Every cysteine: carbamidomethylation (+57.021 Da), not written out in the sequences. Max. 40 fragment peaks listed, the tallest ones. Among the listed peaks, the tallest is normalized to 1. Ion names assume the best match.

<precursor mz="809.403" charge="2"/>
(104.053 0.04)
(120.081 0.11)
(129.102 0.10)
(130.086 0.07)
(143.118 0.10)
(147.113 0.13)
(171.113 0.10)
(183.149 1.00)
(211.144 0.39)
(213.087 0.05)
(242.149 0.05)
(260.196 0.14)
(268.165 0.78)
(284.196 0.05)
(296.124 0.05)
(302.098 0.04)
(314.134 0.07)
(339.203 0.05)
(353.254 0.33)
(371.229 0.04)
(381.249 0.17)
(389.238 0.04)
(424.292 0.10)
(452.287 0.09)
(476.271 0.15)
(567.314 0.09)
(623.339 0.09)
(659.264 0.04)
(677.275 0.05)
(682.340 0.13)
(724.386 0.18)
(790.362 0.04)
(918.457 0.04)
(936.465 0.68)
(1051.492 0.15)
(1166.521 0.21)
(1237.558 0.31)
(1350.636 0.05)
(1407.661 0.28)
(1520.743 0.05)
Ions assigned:
| m/z | ion |
|---|---|
| 147.113 | y1 |
| 260.196 | y2 |
| 389.238 | y3 |
| 476.271 | y4 |
| 623.339 | y5 |
| 724.386 | y6 |
| 936.465 | y8 |
| 1051.492 | y9 |
| 1166.521 | y10 |
| 1237.558 | y11 |
| 1350.636 | y12 |
| 1407.661 | y13 |
| 1520.743 | y14 |
| 211.144 | b2 |
| 268.165 | b3 |
| 381.249 | b4 |
| 452.287 | b5 |
| 567.314 | b6 |
| 682.340 | b7 |
| 129.102 | y1-H2O |
| 130.086 | y1-NH3 |
| 371.229 | y3-H2O |
| 918.457 | y8-H2O |
| 183.149 | a2 |
| 353.254 | a4 |
| 424.292 | a5 |
| 143.118 | int LG-CO |
| 171.113 | int LG |
| 213.087 | int DP |
| 242.149 | int GLA |
| 284.196 | int LGL |
| 296.124 | int PDT-H2O |
| 302.098 | int ADD |
| 314.134 | int PDT |
| 677.275 | int PDTFSE |
| 120.081 | imm. F |
Peptide call: PLGLADDPDTFSELK
Certainty: very strong
Modifications: none; Chemical formula: C72H112N16O26; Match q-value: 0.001

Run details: The sample material stems from Chlorella vulgaris. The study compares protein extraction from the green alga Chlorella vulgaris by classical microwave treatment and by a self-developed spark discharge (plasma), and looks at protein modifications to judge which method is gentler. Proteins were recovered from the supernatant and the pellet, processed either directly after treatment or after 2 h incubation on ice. Sample conditions: material: whole cells; treatment: spark discharge; extract: pellet; time: directly processed. Protease: trypsin. The instrument was Q Exactive, and the fragmentation method was HCD.